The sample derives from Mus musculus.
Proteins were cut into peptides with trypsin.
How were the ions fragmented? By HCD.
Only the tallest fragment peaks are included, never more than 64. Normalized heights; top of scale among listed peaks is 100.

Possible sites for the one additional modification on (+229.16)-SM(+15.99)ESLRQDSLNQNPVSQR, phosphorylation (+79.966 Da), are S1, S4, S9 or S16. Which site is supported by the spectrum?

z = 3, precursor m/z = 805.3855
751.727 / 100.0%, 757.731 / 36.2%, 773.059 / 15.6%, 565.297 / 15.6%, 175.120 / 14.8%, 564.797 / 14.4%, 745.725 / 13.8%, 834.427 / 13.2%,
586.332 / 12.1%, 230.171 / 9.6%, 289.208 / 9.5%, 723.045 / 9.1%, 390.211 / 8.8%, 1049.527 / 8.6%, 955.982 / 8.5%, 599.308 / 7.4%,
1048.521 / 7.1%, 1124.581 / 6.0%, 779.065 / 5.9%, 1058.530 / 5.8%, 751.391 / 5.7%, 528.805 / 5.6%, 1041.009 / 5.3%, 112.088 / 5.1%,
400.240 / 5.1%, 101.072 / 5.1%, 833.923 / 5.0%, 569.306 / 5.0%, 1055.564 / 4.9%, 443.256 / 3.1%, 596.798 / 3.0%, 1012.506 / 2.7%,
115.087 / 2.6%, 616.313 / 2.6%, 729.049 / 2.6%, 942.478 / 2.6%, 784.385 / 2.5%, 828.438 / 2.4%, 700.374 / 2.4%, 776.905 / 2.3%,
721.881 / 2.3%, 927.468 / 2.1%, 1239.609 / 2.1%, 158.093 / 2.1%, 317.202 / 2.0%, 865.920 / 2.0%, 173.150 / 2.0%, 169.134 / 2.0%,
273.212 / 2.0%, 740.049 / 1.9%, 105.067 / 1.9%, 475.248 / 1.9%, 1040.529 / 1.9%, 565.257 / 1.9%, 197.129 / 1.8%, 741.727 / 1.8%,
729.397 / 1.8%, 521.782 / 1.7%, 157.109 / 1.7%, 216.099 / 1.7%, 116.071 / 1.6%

Supporting ion data: b6(2+) at 475.248 and b8(2+) at 596.798. Fit: S9, not S4. S9 accounts for y3 at 390.211, y5 at 586.332 and y9 at 1055.564, which S16 cannot do. Looking at b1 at 317.202, b6(2+) at 475.248 and b8(2+) at 596.798, the match is with S9, not with S1. The site turns out to be S9: (+229.16)-SM(+15.99)ESLRQDS(+79.97)LNQNPVSQR.

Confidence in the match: 0.99
Annotation: 175.12 [y1], 390.21 [y3], 586.33 [y5], 700.37 [y6], 828.44 [y7], 942.48 [y8], 1055.56 [y9], 317.20 [b1], 475.25 [b6(2+)], 596.80 [b8(2+)], 157.11 [y1-H2O], 158.09 [y1-NH3], 569.31 [y5-NH3], 1124.58 [y10-H3PO4], 1239.61 [y11-H3PO4], 400.24 [b2-CH4SO], 616.31 [b4-CH4SO], 729.40 [b5-CH4SO], 865.92 [b13-H3PO4(2+)], 289.21 [a1], 101.07 [imm Q], 112.09 [imm R-NH3], 230.17 [cleaved tag]